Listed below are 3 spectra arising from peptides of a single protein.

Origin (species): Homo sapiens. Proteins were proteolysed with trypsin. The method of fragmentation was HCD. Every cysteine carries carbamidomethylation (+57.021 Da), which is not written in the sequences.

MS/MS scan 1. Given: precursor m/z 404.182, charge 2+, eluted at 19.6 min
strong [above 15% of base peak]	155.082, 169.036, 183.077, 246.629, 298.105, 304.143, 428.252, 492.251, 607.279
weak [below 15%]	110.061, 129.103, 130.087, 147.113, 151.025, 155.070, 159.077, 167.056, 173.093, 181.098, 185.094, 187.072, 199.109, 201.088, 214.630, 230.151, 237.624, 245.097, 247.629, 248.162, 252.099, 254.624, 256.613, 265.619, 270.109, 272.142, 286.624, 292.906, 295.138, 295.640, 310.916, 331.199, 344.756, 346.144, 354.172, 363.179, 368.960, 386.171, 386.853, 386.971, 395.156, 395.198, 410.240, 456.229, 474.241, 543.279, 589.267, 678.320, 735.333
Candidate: EADPM[+15.9949]TK
ID confidence: very high
Fragment annotation:
ion	m/z
y1+	147.113
y2+	248.162
y3+	395.198
y4+	492.251
y4++	246.629
y5+	607.279
y5++	304.143
y6+	678.320
b2+	201.088
y1-H2O+	129.103
y1-NH3+	130.087
y2-H2O+	230.151
y3-CH4SO+	331.199
y4-CH4SO+	428.252
y4-H2O+	474.241
y4-CH4SO++	214.630
y4-H2O++	237.624
y5-CH4SO+	543.279
y5-H2O+	589.267
y5-CH4SO++	272.142
y5-H2O++	295.138
b2-H2O+	183.077
b3-H2O+	298.105
b4-H2O+	395.156
a2+	173.093
internal AD-CO	159.077
internal AD	187.072
internal PM[+15.9949]	245.097
internal PM[+15.9949]T	346.144

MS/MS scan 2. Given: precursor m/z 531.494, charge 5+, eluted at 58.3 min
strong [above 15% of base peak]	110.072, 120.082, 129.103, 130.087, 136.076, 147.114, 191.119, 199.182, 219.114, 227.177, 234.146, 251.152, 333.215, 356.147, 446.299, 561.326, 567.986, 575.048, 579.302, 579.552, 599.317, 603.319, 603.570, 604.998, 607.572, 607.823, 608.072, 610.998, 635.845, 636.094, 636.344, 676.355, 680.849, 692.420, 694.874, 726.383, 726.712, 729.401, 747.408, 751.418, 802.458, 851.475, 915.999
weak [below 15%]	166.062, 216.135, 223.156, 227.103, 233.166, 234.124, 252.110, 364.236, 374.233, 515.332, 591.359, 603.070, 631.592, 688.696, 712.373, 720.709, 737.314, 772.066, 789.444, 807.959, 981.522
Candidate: IILHNTMESLLERGEKLDDLVSK
ID confidence: very high
Fragment annotation:
ion	m/z
y1+	147.114
y2+	234.146
y3+	333.215
y4+	446.299
y5+	561.326
y6+	676.355
y7+	789.444
y12++	694.874
y13++	751.418
y14++	807.959
y15++	851.475
y15+++	567.986
y16++	915.999
y16+++	610.998
y17++	981.522
y19+++	726.383
y20+++	772.066
b2+	227.177
b5+	591.359
b6+	692.420
y1-H2O+	129.103
y1-NH3+	130.087
y2-H2O+	216.135
a2+	199.182
internal ILH	364.236
Imm-H	110.072
y19+++ 13C	726.712

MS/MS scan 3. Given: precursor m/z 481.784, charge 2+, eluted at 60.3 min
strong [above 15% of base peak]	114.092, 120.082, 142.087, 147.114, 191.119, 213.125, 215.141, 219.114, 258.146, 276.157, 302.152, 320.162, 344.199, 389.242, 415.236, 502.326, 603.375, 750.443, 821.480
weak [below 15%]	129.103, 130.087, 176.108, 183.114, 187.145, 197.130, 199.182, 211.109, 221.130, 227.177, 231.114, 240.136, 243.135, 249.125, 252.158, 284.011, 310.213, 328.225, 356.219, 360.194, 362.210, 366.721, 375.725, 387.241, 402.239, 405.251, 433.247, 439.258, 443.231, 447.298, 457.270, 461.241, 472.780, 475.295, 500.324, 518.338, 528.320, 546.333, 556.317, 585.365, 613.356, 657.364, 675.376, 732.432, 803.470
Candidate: [+42.0106]-VAFTLLEK
ID confidence: very high
Fragment annotation:
ion	m/z
y1+	147.114
y2+	276.157
y3+	389.242
y4+	502.326
y5+	603.375
y6+	750.443
y6++	375.725
y7+	821.480
b1+	142.087
b2+	213.125
b3+	360.194
b4+	461.241
y1-H2O+	129.103
y1-NH3+	130.087
y2-H2O+	258.146
y5-H2O+	585.365
y6-H2O+	732.432
y6-H2O++	366.721
y7-H2O+	803.470
y7-H2O++	402.239
b4-H2O+	443.231
b5-H2O+	556.317
a1+	114.092
a4+	433.247
p-H2O++	472.780
internal TL-CO	187.145
internal AF-CO	191.119
internal TL-H2O	197.130
internal LL-CO	199.182
internal TL	215.141
internal AF	219.114
internal FT-CO	221.130
internal LL	227.177
internal FT-H2O	231.114
internal LE	243.135
internal FT	249.125
internal AFT-H2O	302.152
internal TLL-H2O	310.213
internal AFT	320.162
internal TLL	328.225
internal FTL-H2O	344.199
internal LLE	356.219
internal FTL	362.210
internal TLLE	457.270
internal FTLL	475.295
Imm-F	120.082

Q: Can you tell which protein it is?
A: Synaptobrevin homolog YKT6 (YKT6, O15498).

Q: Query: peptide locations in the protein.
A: VAFTLLEK (89-96), EADPMTK (135-141), IILHNTMESLLERGEKLDDLVSK (151-173).

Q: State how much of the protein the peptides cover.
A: They cover 38 of 198 residues (19%).